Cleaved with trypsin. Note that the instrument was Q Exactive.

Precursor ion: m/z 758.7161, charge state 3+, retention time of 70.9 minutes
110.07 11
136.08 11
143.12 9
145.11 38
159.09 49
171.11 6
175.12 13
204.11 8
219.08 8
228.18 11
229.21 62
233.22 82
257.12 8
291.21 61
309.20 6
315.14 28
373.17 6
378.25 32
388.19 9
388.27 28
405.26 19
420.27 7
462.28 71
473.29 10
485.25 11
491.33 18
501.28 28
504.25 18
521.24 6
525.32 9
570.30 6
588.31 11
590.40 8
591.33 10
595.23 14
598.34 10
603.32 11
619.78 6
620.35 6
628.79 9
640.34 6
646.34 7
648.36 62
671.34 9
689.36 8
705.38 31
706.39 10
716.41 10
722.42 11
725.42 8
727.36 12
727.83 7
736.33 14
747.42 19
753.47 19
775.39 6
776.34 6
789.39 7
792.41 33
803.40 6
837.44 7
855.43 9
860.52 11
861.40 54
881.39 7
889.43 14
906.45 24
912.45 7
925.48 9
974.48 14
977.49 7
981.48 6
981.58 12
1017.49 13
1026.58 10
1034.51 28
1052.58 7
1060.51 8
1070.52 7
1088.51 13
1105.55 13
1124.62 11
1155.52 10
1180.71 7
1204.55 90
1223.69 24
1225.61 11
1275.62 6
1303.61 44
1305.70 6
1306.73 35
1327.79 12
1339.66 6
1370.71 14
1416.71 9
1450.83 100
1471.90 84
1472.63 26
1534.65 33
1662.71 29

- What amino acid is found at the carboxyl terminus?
  Lysine, written K.

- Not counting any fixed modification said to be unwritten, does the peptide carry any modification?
  Yes, it bears an iTRAQ 4-plex tag on K21.

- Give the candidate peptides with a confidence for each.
  1. AVWQLEQGASVAGANSGWGNK(itraq4) (99%)

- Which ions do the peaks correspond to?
  143.12 (a_2), 145.11 (whole tag), 159.09 (imm W), 171.11 (b_2), 257.12 (internal QGA), 291.21 (y_1), 388.19 (y_6-NH3^2+), 405.26 (y_2), 462.28 (y_3), 485.25 (b_4), 598.34 (b_5), 646.34 (y_12^2+), 648.36 (y_4), 705.38 (y_5), 775.39 (y_6-NH3), 792.41 (y_6), 855.43 (b_7), 889.43 (y_7-NH3), 906.45 (y_7), 912.45 (b_8), 977.49 (y_8), 1017.49 (y_9-NH3), 1034.51 (y_9), 1070.52 (b_10), 1088.51 (y_10-NH3), 1105.55 (y_10)